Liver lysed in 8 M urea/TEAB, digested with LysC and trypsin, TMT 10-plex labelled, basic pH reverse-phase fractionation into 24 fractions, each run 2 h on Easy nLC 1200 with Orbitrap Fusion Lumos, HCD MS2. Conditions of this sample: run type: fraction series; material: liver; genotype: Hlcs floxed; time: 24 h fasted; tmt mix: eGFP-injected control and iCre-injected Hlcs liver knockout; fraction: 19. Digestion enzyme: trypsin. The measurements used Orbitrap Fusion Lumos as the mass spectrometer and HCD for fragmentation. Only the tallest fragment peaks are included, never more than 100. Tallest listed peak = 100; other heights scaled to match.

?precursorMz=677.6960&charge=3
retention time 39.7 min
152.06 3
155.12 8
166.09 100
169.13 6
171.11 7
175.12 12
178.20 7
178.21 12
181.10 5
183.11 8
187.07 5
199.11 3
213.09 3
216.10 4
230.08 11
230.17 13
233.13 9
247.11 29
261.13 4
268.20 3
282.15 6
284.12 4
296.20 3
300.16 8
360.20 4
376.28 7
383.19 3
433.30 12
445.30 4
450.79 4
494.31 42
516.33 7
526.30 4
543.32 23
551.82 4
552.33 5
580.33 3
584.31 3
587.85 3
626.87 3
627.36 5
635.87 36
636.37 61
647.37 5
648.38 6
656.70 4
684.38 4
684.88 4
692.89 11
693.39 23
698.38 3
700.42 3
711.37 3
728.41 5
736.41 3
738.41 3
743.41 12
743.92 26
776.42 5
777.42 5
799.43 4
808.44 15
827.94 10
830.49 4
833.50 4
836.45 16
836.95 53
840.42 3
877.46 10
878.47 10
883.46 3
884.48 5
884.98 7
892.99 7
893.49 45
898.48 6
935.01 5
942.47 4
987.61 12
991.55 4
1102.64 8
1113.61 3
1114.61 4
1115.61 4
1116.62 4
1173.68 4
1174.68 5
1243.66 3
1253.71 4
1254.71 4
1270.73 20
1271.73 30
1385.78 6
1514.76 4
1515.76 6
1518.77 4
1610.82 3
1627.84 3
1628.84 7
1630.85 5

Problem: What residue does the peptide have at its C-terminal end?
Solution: The residue is arginine (R).

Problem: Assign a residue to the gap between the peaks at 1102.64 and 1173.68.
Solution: They sit 71.04 apart, and that matches alanine (A) (residue mass 71.04).

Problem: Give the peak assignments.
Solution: y1 at 175.12; b2-CH4SO at 183.11; cleaved tag at 230.17; b2 at 247.11; LGE-H2O internal at 282.15; PAD internal at 284.12; b3-CH4SO at 296.20; LGE internal at 300.16; b3 at 360.20; y6++ at 450.79; y7++ at 494.31; y5-NH3 at 526.30; y5 at 543.32; y8++ at 551.82; y10-H2O++ at 626.87; y10++ at 635.87; y11-NH3++ at 684.38; y11-NH3++ iso1 at 684.88; y11++ at 692.89; PADSK(tmt) internal at 728.41; y12++ at 743.41; y14-NH3++ at 827.94; y14++ at 836.45; y15-NH3++ at 884.48; y15-NH3++ iso1 at 884.98; y15++ at 892.99; y7 at 987.61; y8 at 1102.64; y9 at 1173.68; y9 iso1 at 1174.68; y10-NH3 at 1253.71; y10-NH3 iso1 at 1254.71; y10 at 1270.73; y10 iso1 at 1271.73

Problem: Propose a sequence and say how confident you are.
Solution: VM(ox)LGETNPADSK(tmt)PGTIR
Match confidence: 99%

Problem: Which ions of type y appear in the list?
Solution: y1, y5, y6, y7, y8, y9, y10, y11, y12, y14 and y15.

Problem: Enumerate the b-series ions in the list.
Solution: b2 and b3.